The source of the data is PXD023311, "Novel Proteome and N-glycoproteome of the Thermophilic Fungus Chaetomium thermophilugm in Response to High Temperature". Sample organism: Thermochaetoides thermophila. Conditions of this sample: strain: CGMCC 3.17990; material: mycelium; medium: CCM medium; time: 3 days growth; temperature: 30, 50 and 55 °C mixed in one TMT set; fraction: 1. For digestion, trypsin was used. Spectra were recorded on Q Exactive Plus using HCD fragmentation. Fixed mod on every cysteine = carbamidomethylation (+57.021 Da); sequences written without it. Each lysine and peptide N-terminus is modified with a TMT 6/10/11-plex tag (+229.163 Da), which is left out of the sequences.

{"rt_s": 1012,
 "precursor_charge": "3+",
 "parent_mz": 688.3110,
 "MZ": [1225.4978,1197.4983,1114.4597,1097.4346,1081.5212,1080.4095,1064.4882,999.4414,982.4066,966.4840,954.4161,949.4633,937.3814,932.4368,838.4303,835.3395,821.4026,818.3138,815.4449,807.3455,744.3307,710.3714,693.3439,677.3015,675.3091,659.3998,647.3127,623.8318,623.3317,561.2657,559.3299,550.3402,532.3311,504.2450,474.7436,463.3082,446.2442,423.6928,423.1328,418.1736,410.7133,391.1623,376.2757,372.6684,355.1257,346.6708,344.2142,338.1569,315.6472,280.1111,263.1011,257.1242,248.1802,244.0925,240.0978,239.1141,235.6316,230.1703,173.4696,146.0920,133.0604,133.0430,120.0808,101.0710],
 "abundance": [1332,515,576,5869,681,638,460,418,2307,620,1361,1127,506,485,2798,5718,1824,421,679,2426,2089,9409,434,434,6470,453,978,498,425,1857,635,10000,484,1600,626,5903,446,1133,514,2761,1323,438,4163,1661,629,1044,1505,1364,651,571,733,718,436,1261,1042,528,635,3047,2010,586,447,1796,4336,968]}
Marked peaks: 376.2757 = y1 +K, 463.3082 = y2 +S, 550.3402 = y3 +S, 710.3714 = y4 +C, 838.4303 = y5 +Q, 966.4840 = y6 +Q, 1081.5212 = y7 +D, 344.2142 = b1 +N, 504.2450 = b2 +C, 561.2657 = b3 +G, 675.3091 = b4 +N, 835.3395 = b5 +C, 982.4066 = b6 +F, 1097.4346 = b7 +D, 1225.4978 = b8 +Q, 532.3311 = y3-H2O, 693.3439 = y4-NH3, 821.4026 = y5-NH3, 410.7133 = y5-H2O^2+, 949.4633 = y6-NH3, 474.7436 = y6-H2O^2+, 1064.4882 = y7-NH3, 818.3138 = b5-NH3, 1080.4095 = b7-NH3, 647.3127 = a4, 807.3455 = a5, 954.4161 = a6, 1197.4983 = a8, 244.0925 = int. DQ, 257.1242 = int. QQ, 263.1011 = int. FD, 391.1623 = int. FDQ, 423.1328 = int. CFD, 101.0710 = Imm-Q, 120.0808 = Imm-F, 133.0430 = Imm-C(cam), 230.1703 = tag ion
Proposed peptide: NCGNCFDQQCSSK
Probability correct: 0.99
Theoretical neutral mass: 2061.9072 Da
Error: +1.9 ppm
Explained intensity: 79%
From protein: Vacuolar protein sorting-associated protein 27 (CTHT_0044300, G0S926)
Residues: 192-204
Stretches of unproven order: none